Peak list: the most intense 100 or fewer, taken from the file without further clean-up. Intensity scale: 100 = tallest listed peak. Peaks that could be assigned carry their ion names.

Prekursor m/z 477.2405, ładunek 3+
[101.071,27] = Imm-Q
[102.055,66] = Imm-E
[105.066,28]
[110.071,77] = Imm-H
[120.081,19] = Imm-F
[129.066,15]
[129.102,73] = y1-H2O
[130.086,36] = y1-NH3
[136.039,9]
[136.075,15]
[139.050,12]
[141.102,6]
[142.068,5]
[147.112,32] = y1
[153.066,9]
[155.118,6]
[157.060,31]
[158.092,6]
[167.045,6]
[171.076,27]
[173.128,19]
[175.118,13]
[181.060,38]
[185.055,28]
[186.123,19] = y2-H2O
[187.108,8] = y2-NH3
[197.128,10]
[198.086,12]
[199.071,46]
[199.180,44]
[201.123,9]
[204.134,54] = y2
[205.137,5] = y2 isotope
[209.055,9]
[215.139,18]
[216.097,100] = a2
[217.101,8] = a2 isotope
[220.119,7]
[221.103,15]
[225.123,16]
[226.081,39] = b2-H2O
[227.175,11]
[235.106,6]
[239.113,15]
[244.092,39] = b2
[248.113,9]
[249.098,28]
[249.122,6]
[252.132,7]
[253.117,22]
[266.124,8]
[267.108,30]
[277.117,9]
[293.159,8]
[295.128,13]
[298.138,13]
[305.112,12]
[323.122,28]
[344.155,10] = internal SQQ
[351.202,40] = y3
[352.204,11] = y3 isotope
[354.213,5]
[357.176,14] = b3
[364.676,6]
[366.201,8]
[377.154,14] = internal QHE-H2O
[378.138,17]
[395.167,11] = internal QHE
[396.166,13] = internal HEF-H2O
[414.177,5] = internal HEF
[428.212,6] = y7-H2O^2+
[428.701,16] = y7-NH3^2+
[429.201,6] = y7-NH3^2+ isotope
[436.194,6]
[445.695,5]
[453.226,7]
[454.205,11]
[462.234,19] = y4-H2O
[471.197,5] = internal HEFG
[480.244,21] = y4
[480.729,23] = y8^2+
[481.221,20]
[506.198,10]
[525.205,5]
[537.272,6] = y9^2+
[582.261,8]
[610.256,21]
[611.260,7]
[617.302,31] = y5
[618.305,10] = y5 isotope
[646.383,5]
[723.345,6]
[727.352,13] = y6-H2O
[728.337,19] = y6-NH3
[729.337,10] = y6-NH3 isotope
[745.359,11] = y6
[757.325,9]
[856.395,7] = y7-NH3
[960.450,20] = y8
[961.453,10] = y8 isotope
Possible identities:
- NELLSQQHEFGK (confident, 99%)
PTMs: none
Elemental formula: C62H96N18O21
Error: -0.0 ppm
Intensity explained: 53%
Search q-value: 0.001
From protein: Serotransferrin (LOC102544452, A0ABM5CQ71)
Protein positions: 627-638
Organism: Vicugna pacos
Measured neutral mass: 1428.700 Da

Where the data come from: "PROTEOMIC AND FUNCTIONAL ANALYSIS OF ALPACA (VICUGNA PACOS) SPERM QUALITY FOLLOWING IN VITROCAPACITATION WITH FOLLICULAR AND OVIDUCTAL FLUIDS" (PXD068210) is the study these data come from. Derived from Vicugna pacos. Sample conditions: material: follicular fluid; time: preovulatory (7-9 mm follicles). The enzyme used for digestion was trypsin. How were the spectra acquired? On Q Exactive, using HCD.